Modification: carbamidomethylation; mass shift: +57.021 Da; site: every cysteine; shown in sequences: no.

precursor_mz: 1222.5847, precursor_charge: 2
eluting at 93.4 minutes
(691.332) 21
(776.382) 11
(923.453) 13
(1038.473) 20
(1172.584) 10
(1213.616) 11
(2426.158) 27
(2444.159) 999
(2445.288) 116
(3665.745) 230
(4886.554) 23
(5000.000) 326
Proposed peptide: FELEKEFDSFGPLVDCWVAR
Est. probability: 0.90
PTMs: only the fixed ones
Theoretical neutral mass: 2443.1518 Da
Bonds covered: 5 of 19
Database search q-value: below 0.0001
Peak identities: {"691.332": "y5", "1172.584": "y10", "776.382": "b6", "923.453": "b7", "1038.473": "b8", "2444.159": "prec"}

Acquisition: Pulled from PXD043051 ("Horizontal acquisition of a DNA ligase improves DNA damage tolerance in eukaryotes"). The material is from Adineta vaga. Sample details: material: whole animal soluble protein extract. The peptides come from proteins digested with trypsin. The peptides were measured on timsTOF Pro.